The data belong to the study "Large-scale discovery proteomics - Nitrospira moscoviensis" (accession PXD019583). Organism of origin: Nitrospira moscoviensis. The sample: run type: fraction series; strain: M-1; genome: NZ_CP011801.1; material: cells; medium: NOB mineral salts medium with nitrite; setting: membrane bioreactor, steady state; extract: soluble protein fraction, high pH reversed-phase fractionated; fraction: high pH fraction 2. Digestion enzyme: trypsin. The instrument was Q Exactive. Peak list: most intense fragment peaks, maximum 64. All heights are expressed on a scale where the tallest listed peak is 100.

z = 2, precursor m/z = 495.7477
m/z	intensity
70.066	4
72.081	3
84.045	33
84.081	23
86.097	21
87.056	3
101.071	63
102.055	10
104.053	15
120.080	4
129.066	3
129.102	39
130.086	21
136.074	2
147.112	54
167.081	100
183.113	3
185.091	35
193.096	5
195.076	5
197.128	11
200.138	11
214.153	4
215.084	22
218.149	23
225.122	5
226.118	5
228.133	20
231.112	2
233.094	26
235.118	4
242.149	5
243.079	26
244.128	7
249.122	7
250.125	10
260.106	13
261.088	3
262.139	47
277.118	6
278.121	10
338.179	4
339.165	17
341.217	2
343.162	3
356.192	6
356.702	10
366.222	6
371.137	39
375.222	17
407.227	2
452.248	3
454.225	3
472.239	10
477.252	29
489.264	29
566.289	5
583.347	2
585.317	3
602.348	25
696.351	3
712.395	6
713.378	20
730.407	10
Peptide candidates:
- EMQLNLDK (99%)
Formula: C41H71N11O15S
Explained intensity: 65%
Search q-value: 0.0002
Source protein: Periplasmic heavy metal sensor (NITMOv2_3763, A0A0K2GH25)
Precursor neutral mass: 989.481 Da
Order taken from the database: E1-M2
Fragment matches: 84.045 is Imm-E-H2O; 84.081 is Imm-K-NH3; 86.097 is Imm-L/I; 87.056 is Imm-N; 101.071 is Imm-Q; 102.055 is a1; 104.053 is Imm-M; 129.102 is y1-H2O; 130.086 is y1-NH3; 147.112 is y1; 200.138 is LN-CO internal; 214.153 is QL-CO internal; 228.133 is LN internal; 233.094 is a2; 242.149 is QL internal; 243.079 is b2-H2O; 244.128 is y2-H2O; 260.106 is MQ internal; 261.088 is b2; 262.139 is y2; 341.217 is LNL internal; 343.162 is NLD internal; 356.192 is QLN internal; 356.702 is y6-H2O^2; 371.137 is b3-H2O; 375.222 is y3; 472.239 is y4-NH3; 489.264 is y4; 585.317 is y5-NH3; 602.348 is y5; 712.395 is y6-H2O; 713.378 is y6-NH3; 730.407 is y6